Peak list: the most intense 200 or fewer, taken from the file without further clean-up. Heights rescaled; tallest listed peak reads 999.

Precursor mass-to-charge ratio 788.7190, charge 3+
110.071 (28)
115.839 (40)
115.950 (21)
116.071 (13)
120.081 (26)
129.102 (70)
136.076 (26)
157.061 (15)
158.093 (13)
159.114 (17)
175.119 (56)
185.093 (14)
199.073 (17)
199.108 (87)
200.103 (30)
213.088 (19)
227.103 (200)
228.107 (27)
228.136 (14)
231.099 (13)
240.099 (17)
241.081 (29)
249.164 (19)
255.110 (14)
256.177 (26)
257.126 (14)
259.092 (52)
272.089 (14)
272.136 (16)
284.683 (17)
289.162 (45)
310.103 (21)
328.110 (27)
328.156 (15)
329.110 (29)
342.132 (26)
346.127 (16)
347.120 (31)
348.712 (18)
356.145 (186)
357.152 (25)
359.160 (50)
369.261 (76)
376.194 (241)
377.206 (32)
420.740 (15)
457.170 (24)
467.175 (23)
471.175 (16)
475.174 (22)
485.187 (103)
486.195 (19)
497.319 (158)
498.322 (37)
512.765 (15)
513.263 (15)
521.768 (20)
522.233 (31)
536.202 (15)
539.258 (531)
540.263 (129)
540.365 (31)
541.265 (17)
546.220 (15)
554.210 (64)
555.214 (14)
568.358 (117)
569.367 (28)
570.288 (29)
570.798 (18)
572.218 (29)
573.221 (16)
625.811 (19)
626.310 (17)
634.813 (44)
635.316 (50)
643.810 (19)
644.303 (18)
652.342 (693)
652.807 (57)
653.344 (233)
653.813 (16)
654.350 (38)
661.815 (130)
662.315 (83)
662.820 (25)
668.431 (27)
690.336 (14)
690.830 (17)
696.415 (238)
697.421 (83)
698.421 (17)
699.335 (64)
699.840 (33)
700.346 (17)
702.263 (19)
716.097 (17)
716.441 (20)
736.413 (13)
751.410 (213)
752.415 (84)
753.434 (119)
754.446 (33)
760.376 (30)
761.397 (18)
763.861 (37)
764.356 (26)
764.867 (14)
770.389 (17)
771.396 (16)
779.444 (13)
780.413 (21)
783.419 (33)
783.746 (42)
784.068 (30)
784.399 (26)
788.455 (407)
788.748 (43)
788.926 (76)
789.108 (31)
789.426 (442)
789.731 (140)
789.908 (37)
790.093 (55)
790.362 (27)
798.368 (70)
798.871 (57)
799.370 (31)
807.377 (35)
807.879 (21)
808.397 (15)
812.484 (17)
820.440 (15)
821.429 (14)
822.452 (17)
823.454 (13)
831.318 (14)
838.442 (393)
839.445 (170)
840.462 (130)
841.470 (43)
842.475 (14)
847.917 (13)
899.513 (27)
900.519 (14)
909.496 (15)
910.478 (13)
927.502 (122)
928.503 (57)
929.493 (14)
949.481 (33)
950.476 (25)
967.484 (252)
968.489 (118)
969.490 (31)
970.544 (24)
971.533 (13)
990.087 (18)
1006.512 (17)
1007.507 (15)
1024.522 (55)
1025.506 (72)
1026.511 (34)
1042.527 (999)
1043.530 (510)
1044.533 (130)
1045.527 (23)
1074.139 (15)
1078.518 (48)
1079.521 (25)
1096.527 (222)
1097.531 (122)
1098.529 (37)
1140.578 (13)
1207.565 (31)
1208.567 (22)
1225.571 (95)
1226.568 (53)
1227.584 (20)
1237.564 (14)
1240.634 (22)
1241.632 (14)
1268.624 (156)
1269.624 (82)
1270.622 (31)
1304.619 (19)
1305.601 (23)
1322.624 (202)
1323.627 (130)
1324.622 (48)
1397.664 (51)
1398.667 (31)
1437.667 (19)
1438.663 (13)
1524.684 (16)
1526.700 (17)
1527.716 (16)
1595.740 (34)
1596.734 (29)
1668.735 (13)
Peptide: RVLQAQGSSDPEEESVLYSNR
Match confidence: 0.99
Modified residues: none
Monoisotopic mass: 2363.1353 Da
Precursor mass error: -0.1 ppm
Matched intensity: 78%
Backbone bonds with an ion: 19 of 20
Protein's organism: Homo sapiens
Fragment ions: [(120.081, "b2-NH3²⁺"), (136.076, "immonium Y"), (158.093, "y1-NH3"), (175.119, "y1"), (185.093, "internal DP-CO"), (199.108, "internal PE-CO"), (200.103, "internal QA"), (213.088, "internal DP"), (227.103, "internal PE"), (228.107, "internal PE+i"), (231.099, "internal EE-CO"), (241.081, "internal EE-H2O"), (249.164, "b4²⁺"), (256.177, "b2"), (257.126, "internal AQG"), (259.092, "internal EE"), (272.136, "y2-NH3"), (284.683, "b5²⁺"), (289.162, "y2"), (342.132, "internal DPE"), (346.127, "internal EES"), (347.120, "internal GSSD"), (348.712, "b6²⁺"), (356.145, "internal PEE"), (357.152, "internal PEE+i"), (369.261, "b3"), (376.194, "y3"), (420.740, "b8²⁺"), (471.175, "internal DPEE"), (485.187, "internal PEEE"), (497.319, "b4"), (498.322, "b4+i"), (512.765, "b10-H2O²⁺"), (513.263, "b10-H2O²⁺+i"), (521.768, "b10²⁺"), (522.233, "y4-NH3"), (539.258, "y4"), (540.263, "y4+i"), (540.365, "a5"), (541.265, "y4+2i"), (568.358, "b5"), (572.218, "internal PEEES"), (573.221, "internal PEEES+i"), (625.811, "b12-H2O²⁺"), (626.310, "b12-H2O²⁺+i"), (634.813, "b12²⁺"), (635.316, "y5-NH3"), (652.342, "y5"), (652.807, "y11-H2O²⁺"), (653.344, "y5+i"), (654.350, "y5+2i"), (661.815, "y11²⁺"), (662.315, "y11²⁺+i"), (662.820, "y11²⁺+2i"), (690.336, "b13-H2O²⁺"), (690.830, "b13-NH3²⁺"), (696.415, "b6"), (697.421, "b6+i"), (698.421, "b6+2i"), (699.335, "b13²⁺"), (699.840, "b13²⁺+i"), (700.346, "b13²⁺+2i"), (736.413, "b7-NH3"), (751.410, "y6"), (752.415, "y6+i"), (753.434, "b7"), (763.861, "b14²⁺"), (764.356, "b14²⁺+i"), (798.368, "b15-H2O²⁺"), (798.871, "b15-H2O²⁺+i"), (799.370, "b15-H2O²⁺+2i"), (807.377, "b15²⁺"), (807.879, "b15²⁺+i"), (822.452, "b8-H2O"), (823.454, "b8-H2O+i"), (838.442, "y7"), (839.445, "y7+i"), (840.462, "b8"), (841.470, "b8+i"), (842.475, "b8+2i"), (909.496, "b9-H2O"), (910.478, "b9-NH3"), (927.502, "b9"), (928.503, "b9+i"), (949.481, "y8-H2O"), (950.476, "y8-H2O+i"), (967.484, "y8"), (968.489, "y8+i"), (969.490, "y8+2i"), (1024.522, "b10-H2O"), (1025.506, "b10-NH3"), (1026.511, "b10-NH3+i"), (1042.527, "b10"), (1043.530, "b10+i"), (1044.533, "b10+2i"), (1078.518, "y9-H2O"), (1079.521, "y9-H2O+i"), (1096.527, "y9"), (1097.531, "y9+i"), (1098.529, "y9+2i"), (1207.565, "y10-H2O"), (1208.567, "y10-H2O+i"), (1225.571, "y10"), (1226.568, "y10+i"), (1240.634, "a12"), (1241.632, "a12+i"), (1268.624, "b12"), (1269.624, "b12+i"), (1270.622, "b12+2i"), (1304.619, "y11-H2O"), (1305.601, "y11-NH3"), (1322.624, "y11"), (1323.627, "y11+i"), (1324.622, "y11+2i"), (1397.664, "b13"), (1398.667, "b13+i"), (1524.684, "y13"), (1526.700, "b14"), (1595.740, "b15-H2O"), (1596.734, "b15-H2O+i"), (1668.735, "y15")]

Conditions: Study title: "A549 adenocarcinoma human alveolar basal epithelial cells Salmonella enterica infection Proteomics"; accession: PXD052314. Species listed for the study: Escherichia coli and Homo sapiens. Recorded for this sample: strain: A549; material: cells. The peptides under study were measured in the absence of a protease digestion step. Peptides were fragmented with HCD and the spectra were recorded on Orbitrap Exploris 480.